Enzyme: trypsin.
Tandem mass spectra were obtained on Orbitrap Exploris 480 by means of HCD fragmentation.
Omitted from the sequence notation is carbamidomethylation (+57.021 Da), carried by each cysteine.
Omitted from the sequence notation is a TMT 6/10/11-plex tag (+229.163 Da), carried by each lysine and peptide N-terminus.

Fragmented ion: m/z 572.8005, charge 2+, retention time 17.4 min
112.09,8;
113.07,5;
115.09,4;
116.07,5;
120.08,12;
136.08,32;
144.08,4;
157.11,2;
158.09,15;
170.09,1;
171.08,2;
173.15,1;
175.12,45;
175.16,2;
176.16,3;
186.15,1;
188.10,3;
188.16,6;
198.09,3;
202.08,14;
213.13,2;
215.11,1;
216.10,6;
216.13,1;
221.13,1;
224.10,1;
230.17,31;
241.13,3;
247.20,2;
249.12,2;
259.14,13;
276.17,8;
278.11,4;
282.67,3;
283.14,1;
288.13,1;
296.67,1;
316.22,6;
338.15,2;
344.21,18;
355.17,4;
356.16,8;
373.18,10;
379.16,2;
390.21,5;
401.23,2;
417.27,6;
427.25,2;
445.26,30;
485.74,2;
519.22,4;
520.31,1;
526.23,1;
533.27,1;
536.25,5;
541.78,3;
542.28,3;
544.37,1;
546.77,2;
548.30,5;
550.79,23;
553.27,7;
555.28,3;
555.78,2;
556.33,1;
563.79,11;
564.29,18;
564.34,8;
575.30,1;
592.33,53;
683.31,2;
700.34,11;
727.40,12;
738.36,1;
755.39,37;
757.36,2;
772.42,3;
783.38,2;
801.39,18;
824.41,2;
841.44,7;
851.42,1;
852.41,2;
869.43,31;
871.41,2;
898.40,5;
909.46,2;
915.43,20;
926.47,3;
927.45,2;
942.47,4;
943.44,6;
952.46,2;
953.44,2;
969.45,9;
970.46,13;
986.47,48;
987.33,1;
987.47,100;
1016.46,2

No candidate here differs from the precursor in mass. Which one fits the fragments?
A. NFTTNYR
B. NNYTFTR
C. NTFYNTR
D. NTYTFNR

C.

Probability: 99%
Peak labels: 175.12 -> y1; 276.17 -> y2; 390.21 -> y3; 553.27 -> y4; 700.34 -> y5; 801.39 -> y6; 344.21 -> b1; 445.26 -> b2; 592.33 -> b3; 755.39 -> b4; 869.43 -> b5; 157.11 -> y1-H2O; 158.09 -> y1-NH3; 259.14 -> y2-NH3; 373.18 -> y3-NH3; 536.25 -> y4-NH3; 683.31 -> y5-NH3; 783.38 -> y6-H2O; 427.25 -> b2-H2O; 575.30 -> b3-NH3; 738.36 -> b4-NH3; 851.42 -> b5-H2O; 852.41 -> b5-NH3; 316.22 -> a1; 417.27 -> a2; 564.34 -> a3; 727.40 -> a4; 841.44 -> a5; 563.79 -> prec-H2O^2; 564.29 -> prec-NH3^2; 188.10 -> internal NT-CO; 198.09 -> internal NT-H2O; 216.10 -> internal NT; 221.13 -> internal TF-CO; 249.12 -> internal TF; 278.11 -> internal YN; 379.16 -> internal YNT; 526.23 -> internal TFYN; 112.09 -> Imm-R-NH3; 120.08 -> Imm-F; 136.08 -> Imm-Y; 230.17 -> tag ion